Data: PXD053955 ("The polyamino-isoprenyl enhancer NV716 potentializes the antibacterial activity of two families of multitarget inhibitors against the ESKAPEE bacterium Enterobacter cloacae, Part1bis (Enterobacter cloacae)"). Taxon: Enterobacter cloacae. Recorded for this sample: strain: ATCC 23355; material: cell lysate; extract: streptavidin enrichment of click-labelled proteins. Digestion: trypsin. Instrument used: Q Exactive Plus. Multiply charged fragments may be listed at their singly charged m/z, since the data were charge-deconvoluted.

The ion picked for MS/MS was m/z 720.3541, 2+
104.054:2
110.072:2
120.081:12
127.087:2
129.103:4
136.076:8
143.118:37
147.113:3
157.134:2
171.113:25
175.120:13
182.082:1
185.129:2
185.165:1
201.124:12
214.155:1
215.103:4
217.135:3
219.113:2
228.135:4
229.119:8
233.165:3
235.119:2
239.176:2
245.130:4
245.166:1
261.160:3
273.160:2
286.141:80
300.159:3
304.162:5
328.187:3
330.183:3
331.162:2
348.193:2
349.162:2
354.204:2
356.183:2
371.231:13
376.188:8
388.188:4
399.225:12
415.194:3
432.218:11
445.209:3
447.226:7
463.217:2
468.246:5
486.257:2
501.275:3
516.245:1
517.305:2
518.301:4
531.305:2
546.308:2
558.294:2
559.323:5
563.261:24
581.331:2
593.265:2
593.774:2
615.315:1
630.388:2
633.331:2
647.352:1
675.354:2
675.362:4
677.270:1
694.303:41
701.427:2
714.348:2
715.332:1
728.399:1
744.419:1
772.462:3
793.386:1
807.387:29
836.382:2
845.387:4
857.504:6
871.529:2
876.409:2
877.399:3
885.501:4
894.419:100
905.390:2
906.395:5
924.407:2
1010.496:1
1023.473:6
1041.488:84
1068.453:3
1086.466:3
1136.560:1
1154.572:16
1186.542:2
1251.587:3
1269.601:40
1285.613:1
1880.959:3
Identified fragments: y1 +R at 175.120 | y2 +E at 304.162 | y3 +Q at 432.218 | y4 +M at 563.261 | y5 +M at 694.303 | y6 +L at 807.387 | y7 +S at 894.419 | y8 +F at 1041.488 | y9 +L at 1154.572 | y10 +D at 1269.601 | b2 +AV at 171.113 | b3 +D at 286.141 | b4 +L at 399.225 | b6 +FS at 633.331 | b10 at 1136.560 | y3-NH3 at 415.194 | y5-NH3 at 677.270 | y7-H2O at 876.409 | y7-NH3 at 877.399 | y8-H2O at 1023.473 | y10-H2O at 1251.587 | b6-H2O at 615.315 | b7-H2O at 728.399 | a2 at 143.118 | a4 at 371.231 | internal-SL at 201.124 | internal-VD at 215.103 | internal-DL at 229.119 | internal-LF-CO at 233.165 | internal-LM at 245.130 | internal-LF at 261.160 | internal-VDL at 328.187 | internal-LFS-H2O at 330.183 | internal-LFS at 348.193 | internal-DLF at 376.188 | internal-DLFS at 463.217 | imm(M) at 104.054 | imm(F) at 120.081
First choice: AVDLFSLMMQER (confident, 99%)
Precursor error: -0.8 ppm; Matched intensity: 79%; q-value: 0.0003; Neutral mass: 1438.694 Da; Order not fixed by the main ion series: A1-V2